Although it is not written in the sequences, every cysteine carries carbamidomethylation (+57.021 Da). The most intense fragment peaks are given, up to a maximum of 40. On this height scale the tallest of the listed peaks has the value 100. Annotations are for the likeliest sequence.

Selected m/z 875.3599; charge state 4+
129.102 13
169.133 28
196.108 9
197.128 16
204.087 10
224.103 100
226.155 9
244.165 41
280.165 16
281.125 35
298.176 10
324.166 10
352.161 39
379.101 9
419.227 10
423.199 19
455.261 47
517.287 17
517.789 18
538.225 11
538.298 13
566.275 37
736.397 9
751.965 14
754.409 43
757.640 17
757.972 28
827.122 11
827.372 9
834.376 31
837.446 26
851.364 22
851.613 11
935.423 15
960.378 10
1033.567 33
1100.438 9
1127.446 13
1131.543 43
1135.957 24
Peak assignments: 244.17 [y2]; 455.26 [y4]; 754.41 [y7]; 935.42 [y8]; 1131.54 [y10]; 566.28 [y10 2+]; 379.10 [b4]; 129.10 [y1-H2O]; 226.16 [y2-H2O]; 538.30 [y5-H2O]; 736.40 [y7-H2O]; 837.45 [y8-H3PO4]; 419.23 [y8-H3PO4 2+]; 1033.57 [y10-H3PO4]; 517.29 [y10-H3PO4 2+]; 224.10 [b3-H3PO4]; 281.13 [b4-H3PO4]; 352.16 [b5-H3PO4]; 423.20 [b6-H3PO4]; 538.23 [b7-H3PO4]; 169.13 [int PV-CO]; 197.13 [int PV]; 517.79 [y10-H3PO4 2+ isotope]
Top hit: S[Phospho]GPGAAN[Deamidated]GNHDGHDDAKNQENEAPVT[Phospho]PTTPNPK
How sure: leaning
Precursor neutral mass: 3497.410 Da

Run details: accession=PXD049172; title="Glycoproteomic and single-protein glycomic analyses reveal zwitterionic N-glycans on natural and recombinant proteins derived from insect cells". Species in the dataset: Spodoptera frugiperda and Trichoplusia ni. Conditions of this sample: strain: Sf9; material: whole cell lysate; medium: IPL-41 medium without additives; time: 4 days; extract: tryptic glycopeptides, IP-HILIC enriched; fraction: IP-HILIC fraction 35. The peptides come from proteins digested with trypsin. The mass spectrometer used for acquisition was Orbitrap Exploris 480.